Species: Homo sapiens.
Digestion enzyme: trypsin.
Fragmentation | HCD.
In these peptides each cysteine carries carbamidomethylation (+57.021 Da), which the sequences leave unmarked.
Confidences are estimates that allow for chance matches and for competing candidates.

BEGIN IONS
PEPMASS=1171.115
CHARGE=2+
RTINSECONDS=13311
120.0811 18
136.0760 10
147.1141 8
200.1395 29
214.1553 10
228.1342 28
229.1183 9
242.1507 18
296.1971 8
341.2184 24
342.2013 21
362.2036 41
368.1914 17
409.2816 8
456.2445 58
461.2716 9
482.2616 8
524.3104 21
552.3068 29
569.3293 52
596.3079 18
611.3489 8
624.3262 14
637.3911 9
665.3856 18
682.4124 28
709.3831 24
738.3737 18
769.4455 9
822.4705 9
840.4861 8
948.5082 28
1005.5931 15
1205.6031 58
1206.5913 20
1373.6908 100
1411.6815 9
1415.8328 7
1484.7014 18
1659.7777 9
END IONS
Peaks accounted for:
136.0760 → imm Y
147.1141 → y1
200.1395 → a2
228.1342 → b2
229.1183 → LD internal
341.2184 → b3
342.2013 → LLD internal
362.2036 → y3
368.1914 → AQPA internal
456.2445 → b4
461.2716 → y4
552.3068 → b5-NH3
569.3293 → b5
665.3856 → b6-NH3
682.4124 → b6
738.3737 → y6
769.4455 → b7
822.4705 → b8-H2O
840.4861 → b8
948.5082 → y8
1205.6031 → y10
1373.6908 → y12
Ranked matches:
- NLLDLLSAQPAPCPLNYVSQK	0.99
PTMs: only the fixed ones; Molecular formula: C104H169N27O32S; Intensity explained: 72%; Taxon: Homo sapiens; Neutral mass: 2340.215 Da; Residues whose order the peaks leave open: N1-L2, P10-A11, P12-C13, P14-L15, N16-Y17, S19-Q20